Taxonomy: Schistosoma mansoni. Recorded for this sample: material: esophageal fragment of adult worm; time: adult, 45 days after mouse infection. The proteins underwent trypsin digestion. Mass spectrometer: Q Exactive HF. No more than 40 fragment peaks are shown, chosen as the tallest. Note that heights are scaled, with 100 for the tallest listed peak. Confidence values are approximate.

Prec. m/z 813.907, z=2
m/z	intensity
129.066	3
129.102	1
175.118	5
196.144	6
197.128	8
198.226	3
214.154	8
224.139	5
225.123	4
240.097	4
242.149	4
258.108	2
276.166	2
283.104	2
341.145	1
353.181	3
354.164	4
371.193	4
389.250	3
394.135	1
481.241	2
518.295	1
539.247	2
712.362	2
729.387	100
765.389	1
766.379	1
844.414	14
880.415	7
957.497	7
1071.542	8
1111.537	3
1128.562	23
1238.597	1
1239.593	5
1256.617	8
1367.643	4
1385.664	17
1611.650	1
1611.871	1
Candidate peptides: {"QLEQGNLDPNELTR": "almost certain"}
Matched intensity: 90%
Bonds covered: 11 of 13
Organism: Schistosoma mansoni
Neutral mass: 1625.799 Da
Residues the ladder does not order: Q1-L2, P9-N10
Peak identities: y1 = 175.118, a2 = 214.154, b2-H2O = 224.139, b2-NH3 = 225.123, int EQ-H2O = 240.097, b2 = 242.149, int EQ = 258.108, y2 = 276.166, int PNE = 341.145, b3-H2O = 353.181, b3-NH3 = 354.164, b3 = 371.193, y3 = 389.250, b4-H2O = 481.241, y4 = 518.295, b5-NH3 = 539.247, y6-NH3 = 712.362, y6 = 729.387, b7-H2O = 765.389, b7-NH3 = 766.379, y7 = 844.414, b8-H2O = 880.415, y8 = 957.497, y9 = 1071.542, y10-NH3 = 1111.537, y10 = 1128.562, y11-NH3 = 1239.593, y11 = 1256.617, y12-H2O = 1367.643, y12 = 1385.664